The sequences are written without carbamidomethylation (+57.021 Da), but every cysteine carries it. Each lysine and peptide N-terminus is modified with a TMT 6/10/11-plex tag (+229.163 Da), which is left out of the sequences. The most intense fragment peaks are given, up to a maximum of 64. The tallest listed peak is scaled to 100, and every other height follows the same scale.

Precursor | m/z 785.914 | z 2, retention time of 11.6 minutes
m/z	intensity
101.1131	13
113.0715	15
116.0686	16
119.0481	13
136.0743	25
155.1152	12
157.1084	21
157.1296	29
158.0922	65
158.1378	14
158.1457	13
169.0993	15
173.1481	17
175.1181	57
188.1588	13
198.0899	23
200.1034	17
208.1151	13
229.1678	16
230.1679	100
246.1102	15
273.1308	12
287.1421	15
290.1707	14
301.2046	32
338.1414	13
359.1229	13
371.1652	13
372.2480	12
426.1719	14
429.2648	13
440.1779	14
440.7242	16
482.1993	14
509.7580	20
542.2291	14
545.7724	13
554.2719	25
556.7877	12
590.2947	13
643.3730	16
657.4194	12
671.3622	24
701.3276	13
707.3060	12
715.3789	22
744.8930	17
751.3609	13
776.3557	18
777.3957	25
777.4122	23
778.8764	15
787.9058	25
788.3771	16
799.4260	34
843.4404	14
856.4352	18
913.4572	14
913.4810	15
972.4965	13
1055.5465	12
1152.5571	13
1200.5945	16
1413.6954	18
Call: AAGGNGAQGAGQLGGR - 90%
Molecular formula: C60[13C]4H108N23[15N]O22
Monoisotopic mass: 1569.8175 Da
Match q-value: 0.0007
From protein: Amino acid transporter transmembrane domain-containing protein (HaLaN_15786, A0A699Z9R3)
Position in protein: 420-435
Residues whose order the peaks leave open: G4-A7, A10-G15
Fragment assignments: 175.1181 = y1 | 715.3789 = y8 | 843.4404 = y9 | 301.2046 = b1 | 372.2480 = b2 | 429.2648 = b3 | 856.4352 = b8 | 913.4572 = b9 | 157.1084 = y1-H2O | 158.0922 = y1-NH3 | 1152.5571 = b12-NH3 | 777.3957 = precursor-NH3 2+ | 371.1652 = internal-NGAQ | 230.1679 = tag ion

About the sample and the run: The study profiles the proteins of extracellular vesicles isolated from the culture medium of the microalga Haematococcus pluvialis at three growth stages (green vegetative motile, green nonmotile, red nonmotile cyst), grown under high light and sodium acetate stress. Two biological replicates per stage were TMT-labelled, pooled, and fractionated by HPLC before LC-MS/MS. Experimental condition: organism: Haematococcus pluvialis; material: extracellular vesicles from culture medium; treatment: high light (350 µmol/m2/s) and sodium acetate (45 mM) stress; extract: exosome protein extraction kit, tryptic peptides; method: TMT labelling, HPLC fractionation, LC-MS/MS. Enzymatic digestion was performed using trypsin.